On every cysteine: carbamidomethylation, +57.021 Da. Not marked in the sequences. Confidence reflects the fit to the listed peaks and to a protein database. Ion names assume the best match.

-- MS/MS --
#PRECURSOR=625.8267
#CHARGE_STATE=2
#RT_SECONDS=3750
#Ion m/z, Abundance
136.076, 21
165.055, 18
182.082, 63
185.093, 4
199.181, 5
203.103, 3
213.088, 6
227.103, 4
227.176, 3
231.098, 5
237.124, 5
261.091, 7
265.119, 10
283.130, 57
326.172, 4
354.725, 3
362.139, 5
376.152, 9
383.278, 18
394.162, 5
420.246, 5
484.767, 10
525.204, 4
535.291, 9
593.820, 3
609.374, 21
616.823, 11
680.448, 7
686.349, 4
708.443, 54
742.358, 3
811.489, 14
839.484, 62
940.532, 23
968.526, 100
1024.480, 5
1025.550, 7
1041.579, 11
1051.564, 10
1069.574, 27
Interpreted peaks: 182.082: y(1), 283.130: y(2), 1024.480: y(8), 227.176: b(2), 383.278: b(3), 609.374: b(5), 708.443: b(6), 354.725: b(6)++, 839.484: b(7), 420.246: b(7)++, 968.526: b(8), 484.767: b(8)++, 1069.574: b(9), 535.291: b(9)++, 265.119: y(2)-H2O, 394.162: y(3)-H2O, 525.204: y(4)-H2O, 1051.564: b(9)-H2O, 199.181: a(2), 680.448: a(6), 811.489: a(7), 940.532: a(8), 1041.579: a(9), 616.823: p-H2O++, 203.103: int. ET-CO, 213.088: int. ET-H2O, 227.103: int. PE, 231.098: int. ET, 261.091: int. ME, 326.172: int. PEV, 362.139: int. MET, 136.076: Y immonium
Possible sequences:
#1 ILRPEVMETY [99%]
Elemental formula: C56H91N13O17S
Calculated mass: 1249.6377 Da
Precursor mass error: +0.9 ppm
Share of listed intensity explained: 92%
Protein: Mannosyl-oligosaccharide 1,2-alpha-mannosidase IA (MAN1A1, P33908)
Protein positions: 543-552
Residues whose order the peaks leave open: P4-E5

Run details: Organism(s): Homo sapiens. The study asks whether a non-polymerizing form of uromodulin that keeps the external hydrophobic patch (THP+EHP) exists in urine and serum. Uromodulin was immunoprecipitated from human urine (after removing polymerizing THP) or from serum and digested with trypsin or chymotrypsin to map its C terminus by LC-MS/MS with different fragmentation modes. Experimental condition: method: Orbitrap Fusion Lumos, chymotrypsin digest, EThcD. Digestion of the proteins employed chymotrypsin. Acquired with HCD fragmentation.